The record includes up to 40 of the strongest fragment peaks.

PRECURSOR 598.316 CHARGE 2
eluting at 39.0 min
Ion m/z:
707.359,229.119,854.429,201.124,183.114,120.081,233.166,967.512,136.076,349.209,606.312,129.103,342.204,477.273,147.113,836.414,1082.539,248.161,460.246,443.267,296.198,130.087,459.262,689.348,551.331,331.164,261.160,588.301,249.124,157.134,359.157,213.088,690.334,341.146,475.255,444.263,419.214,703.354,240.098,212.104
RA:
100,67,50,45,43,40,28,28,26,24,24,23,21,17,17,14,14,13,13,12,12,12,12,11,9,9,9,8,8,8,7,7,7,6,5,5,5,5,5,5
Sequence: LDLFTEQTTK (99%)
PTMs: none
Elemental formula: C53H86N12O19
Calculated monoisotopic mass: 1194.6132 Da
Matched intensity: 82%
Cleavages seen: 9 of 9
Taxon: Homo sapiens
Observed mass: 1194.617 Da
Annotation: 120.081 Imm-F, 129.103 y1-H2O, 130.087 y1-NH3, 147.113 y1, 201.124 a2, 229.119 b2, 233.166 LF-CO internal, 248.161 y2, 249.124 FT internal, 261.160 LF internal, 331.164 QTT internal, 341.146 TEQ-H2O internal, 342.204 b3, 349.209 y3, 359.157 TEQ internal, 459.262 y4-H2O, 460.246 y4-NH3, 475.255 y8-H2O++, 477.273 y4, 588.301 y5-H2O, 606.312 y5, 689.348 y6-H2O, 690.334 y6-NH3, 707.359 y6, 836.414 y7-H2O, 854.429 y7, 967.512 y8, 1082.539 y9

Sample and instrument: The biological material was derived from Homo sapiens. Which fragmentation method? HCD.